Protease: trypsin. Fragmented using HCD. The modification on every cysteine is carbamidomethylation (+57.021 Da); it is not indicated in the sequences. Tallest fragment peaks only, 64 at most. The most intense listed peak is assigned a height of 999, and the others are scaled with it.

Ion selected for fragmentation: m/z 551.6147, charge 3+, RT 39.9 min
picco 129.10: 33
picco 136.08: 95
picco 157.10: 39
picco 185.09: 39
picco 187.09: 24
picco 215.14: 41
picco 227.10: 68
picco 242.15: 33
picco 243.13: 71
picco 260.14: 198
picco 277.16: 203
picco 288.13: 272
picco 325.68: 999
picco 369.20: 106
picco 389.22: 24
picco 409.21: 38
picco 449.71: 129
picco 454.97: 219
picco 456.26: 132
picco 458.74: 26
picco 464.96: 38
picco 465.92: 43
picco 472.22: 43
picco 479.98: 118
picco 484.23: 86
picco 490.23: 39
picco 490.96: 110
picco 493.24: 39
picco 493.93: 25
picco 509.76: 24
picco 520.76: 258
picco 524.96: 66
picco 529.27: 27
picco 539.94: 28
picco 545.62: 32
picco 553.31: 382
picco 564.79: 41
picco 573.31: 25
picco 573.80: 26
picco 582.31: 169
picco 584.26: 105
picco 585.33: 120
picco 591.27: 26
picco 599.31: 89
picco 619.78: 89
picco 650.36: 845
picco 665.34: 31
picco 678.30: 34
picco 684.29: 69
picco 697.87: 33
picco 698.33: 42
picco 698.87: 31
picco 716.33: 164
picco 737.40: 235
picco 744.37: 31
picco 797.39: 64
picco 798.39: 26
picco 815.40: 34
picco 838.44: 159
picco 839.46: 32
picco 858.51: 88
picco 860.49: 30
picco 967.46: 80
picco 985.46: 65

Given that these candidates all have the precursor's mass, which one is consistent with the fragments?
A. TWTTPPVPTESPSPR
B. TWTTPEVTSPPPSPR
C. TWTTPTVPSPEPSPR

Option B: TWTTPEVTSPPPSPR.

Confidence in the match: 99%
Ion assignments:
mz,ion
157.10,int(SP-CO)
185.09,int(SP)
227.10,int(PE)
260.14,a2
277.16,y5++
288.13,b2
325.68,y6++
369.20,y7++
456.26,y4
472.22,b4-H2O
490.23,b4
545.62,prec-H2O+++
553.31,y5
582.31,y11++
650.36,y6
716.33,b6
737.40,y7
838.44,y8
985.46,b9-H2O